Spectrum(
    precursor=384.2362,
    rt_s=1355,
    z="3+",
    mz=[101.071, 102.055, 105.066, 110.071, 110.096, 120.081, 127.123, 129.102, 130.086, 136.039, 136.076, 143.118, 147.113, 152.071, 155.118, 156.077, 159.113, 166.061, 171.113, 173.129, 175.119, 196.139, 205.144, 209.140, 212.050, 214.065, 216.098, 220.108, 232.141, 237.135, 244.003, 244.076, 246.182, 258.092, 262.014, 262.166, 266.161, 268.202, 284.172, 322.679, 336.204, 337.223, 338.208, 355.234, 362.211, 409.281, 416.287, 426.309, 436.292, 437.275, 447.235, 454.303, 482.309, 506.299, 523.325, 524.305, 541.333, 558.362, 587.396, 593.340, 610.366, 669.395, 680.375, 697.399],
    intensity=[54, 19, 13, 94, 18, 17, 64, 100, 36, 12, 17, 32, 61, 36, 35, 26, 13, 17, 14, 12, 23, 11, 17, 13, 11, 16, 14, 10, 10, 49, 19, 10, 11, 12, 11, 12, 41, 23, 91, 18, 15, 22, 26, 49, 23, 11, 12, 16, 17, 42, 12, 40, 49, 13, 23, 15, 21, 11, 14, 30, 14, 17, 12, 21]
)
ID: [Delta:H(2)C(2)]-KLSVSQVVHK
Confidence in the match: 0.90
PTMs: an acetaldehyde adduct on the N-terminus
Calculated mass: 1149.6870 Da
Share of listed intensity explained: 68%
Backbone bonds with an ion: 8 of 9
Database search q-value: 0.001
Organism: Mus musculus
Precursor neutral mass: 1149.687 Da
Stretches of unproven order: none
Matched peaks:
101.071 immonium Q
110.071 immonium H
127.123 a1
129.102 y1-H2O
130.086 y1-NH3
147.113 y1
155.118 b1
209.140 int. VH-CO
216.098 int. SQ
237.135 int. VH
262.166 b5-H2O++
266.161 y2-H2O
268.202 b2
284.172 y2
336.204 int. VVH
337.223 b3-H2O
338.208 b3-NH3
355.234 b3
426.309 a4
436.292 b4-H2O
437.275 b4-NH3
454.303 b4
482.309 y4
523.325 b5-H2O
524.305 b5-NH3
541.333 b5
593.340 y5-NH3
610.366 y5
669.395 b6
680.375 y6-NH3
697.399 y6

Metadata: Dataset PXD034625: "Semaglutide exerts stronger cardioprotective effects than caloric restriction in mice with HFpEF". Sample from Mus musculus. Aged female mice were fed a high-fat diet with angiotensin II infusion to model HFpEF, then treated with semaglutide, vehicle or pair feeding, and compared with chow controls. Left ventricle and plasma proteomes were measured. Proteins from plasma digested with trypsin, peptides fractionated offline (Dionex Ultimate 3000), separated by Easy-nLC 1200 and measured on Orbitrap Exploris 480 or Q Exactive HF; DDA library runs, DIA for samples. Sample conditions: material: blood plasma. Proteolysis: trypsin. Fragmentation | HCD.